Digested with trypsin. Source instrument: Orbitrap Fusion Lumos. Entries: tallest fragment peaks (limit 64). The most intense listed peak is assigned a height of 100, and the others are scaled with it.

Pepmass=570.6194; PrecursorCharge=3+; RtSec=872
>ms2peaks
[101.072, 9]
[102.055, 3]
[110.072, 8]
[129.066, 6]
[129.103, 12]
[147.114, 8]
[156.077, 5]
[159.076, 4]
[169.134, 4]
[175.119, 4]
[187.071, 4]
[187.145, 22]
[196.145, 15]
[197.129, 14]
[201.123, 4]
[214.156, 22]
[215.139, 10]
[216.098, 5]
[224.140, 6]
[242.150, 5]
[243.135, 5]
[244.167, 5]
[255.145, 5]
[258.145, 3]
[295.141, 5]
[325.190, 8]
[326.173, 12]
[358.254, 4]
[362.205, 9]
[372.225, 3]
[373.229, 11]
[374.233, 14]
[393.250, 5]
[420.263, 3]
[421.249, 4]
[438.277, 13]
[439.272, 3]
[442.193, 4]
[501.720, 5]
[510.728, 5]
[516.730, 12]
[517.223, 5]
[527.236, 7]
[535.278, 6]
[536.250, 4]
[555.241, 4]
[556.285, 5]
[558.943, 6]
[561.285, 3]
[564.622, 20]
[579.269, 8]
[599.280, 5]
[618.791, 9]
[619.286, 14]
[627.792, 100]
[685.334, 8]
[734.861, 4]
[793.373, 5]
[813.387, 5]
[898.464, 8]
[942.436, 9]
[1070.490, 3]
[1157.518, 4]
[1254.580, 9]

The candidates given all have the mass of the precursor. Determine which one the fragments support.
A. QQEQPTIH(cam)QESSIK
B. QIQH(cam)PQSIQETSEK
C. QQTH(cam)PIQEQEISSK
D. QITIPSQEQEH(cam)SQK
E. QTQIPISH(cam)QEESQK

D, i.e. QITIPSQEQEH(cam)SQK. Matches among the b and y ions: 1 for A, 3 for B, 1 for C, 13 for D and 3 for E.

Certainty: 0.85
Peak identities:
ion	m/z
a1	101.072
Imm-E	102.055
Imm-H	110.072
y1-H2O	129.103
y1	147.114
internal-IT-CO	187.145
internal-IT-H2O	197.129
a2	214.156
internal-IT	215.139
internal-SQ	216.098
b2-H2O	224.140
b2	242.150
y2-NH3	258.145
b3-H2O	325.190
b3-NH3	326.173
y3	362.205
b4-H2O	438.277
internal-PSQE	442.193
y8-NH3(2+)	527.236
y4	556.285
parent-H2O(3+)	564.622
y9(2+)	579.269
y10-H2O(2+)	618.791
y10-NH3(2+)	619.286
y10(2+)	627.792
y5	685.334
y12(2+)	734.861
y6	813.387
y7	942.436
y8	1070.490
y9	1157.518
y10	1254.580